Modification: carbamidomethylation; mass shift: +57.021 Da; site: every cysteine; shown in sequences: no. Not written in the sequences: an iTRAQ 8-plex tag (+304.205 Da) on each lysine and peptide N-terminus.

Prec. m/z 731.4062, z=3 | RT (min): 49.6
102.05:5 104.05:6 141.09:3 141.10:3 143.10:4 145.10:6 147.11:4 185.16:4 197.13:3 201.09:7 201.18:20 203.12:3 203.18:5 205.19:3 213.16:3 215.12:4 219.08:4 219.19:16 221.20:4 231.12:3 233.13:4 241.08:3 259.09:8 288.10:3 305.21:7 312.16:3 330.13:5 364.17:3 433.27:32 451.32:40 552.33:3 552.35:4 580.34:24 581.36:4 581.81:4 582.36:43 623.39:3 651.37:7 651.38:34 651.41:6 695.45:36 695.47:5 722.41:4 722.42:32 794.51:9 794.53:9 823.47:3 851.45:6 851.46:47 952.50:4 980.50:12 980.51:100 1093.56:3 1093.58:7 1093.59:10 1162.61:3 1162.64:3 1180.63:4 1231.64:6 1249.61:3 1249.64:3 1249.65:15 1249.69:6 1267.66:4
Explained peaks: [(451.32, "y1 +K"), (582.36, "y2 +M"), (695.45, "y3 +L"), (794.51, "y4 +V"), (433.27, "b1 +Q"), (580.34, "b2 +F"), (651.38, "b3 +A"), (722.42, "b4 +A"), (851.45, "b5 +E"), (980.50, "b6 +E"), (1093.58, "b7 +I"), (1180.63, "b8 +S"), (1267.66, "b9 +S"), (1162.61, "b8-18"), (1249.64, "b9-18"), (552.35, "a2"), (623.39, "a3"), (823.47, "a5"), (185.16, "int(VL-28)"), (201.09, "int(AE)"), (213.16, "int(VL)"), (219.08, "int(SM)"), (241.08, "int(EE-18)"), (259.09, "int(EE)"), (330.13, "int(AEE)"), (104.05, "imm M")]
Matches:
1) QFAAEEISSMVLMK (firm, 99%)
Mods: only the fixed ones; Monoisotopic mass: 2191.1842 Da; Precursor error: +5.7 ppm; Explained intensity: 50%; Bonds covered: 13 of 13; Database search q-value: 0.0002; From protein: Heat shock cognate 70 kDa protein (Ahy_B06g081994, A0A444YMG7); Location: 70-83; Organism: Arachis hypogaea; Neutral mass: 2191.197 Da; Stretches of unproven order: none

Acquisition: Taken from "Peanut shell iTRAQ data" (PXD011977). The sample under study is from Arachis hypogaea. Sample conditions: run type: fraction series; material: shell; extract: high-pH reversed-phase peptide fraction; itraq channels: mixed treatment conditions. Cleavage enzyme: trypsin. Measurements were performed with TripleTOF 5600 as the instrument.